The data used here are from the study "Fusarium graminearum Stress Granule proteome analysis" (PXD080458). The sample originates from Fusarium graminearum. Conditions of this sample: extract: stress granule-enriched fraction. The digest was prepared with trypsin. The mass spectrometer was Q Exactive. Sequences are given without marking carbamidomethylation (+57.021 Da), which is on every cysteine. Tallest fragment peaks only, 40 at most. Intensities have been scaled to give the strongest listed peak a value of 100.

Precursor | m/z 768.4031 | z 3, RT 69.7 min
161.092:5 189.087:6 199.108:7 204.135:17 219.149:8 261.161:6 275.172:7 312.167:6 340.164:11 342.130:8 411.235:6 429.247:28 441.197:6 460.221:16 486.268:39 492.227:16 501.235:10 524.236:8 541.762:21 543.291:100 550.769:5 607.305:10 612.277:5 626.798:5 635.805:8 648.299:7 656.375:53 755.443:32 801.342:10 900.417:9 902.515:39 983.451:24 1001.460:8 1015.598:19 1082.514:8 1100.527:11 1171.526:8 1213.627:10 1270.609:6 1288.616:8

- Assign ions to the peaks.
    204.135 y2+ +GK
  275.172 y3+ +A
  429.247 y5+ +PG
  486.268 y6+ +G
  543.291 y7+ +G
  656.375 y8+ +L
  755.443 y9+ +V
  902.515 y10+ +F
  1015.598 y11+ +I
  189.087 b2+ +ST
  648.299 b6+
  1288.616 b12+
  1171.526 b11-H2O+
  1270.609 b12-H2O+
  161.092 a2+
  199.108 TP internal
  261.161 IF internal
  342.130 PED internal
  441.197 PEDV internal
  460.221 PTFN internal

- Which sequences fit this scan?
  STPTFNPEDVTVIFVLGGPGAGK
Confidence in the match: very high

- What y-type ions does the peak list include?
  y2, y3, y5, y6, y7, y8, y9, y10 and y11.

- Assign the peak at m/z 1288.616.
  Ion: b12+. m/z: 1288.616. Corresponds to the first 12 residues (STPTFNPEDVTV), charge 1+.

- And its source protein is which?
  Uridylate kinase (FUG_LOCUS425948, A0A679NCY0, Gibberella zeae), residues 61 to 83.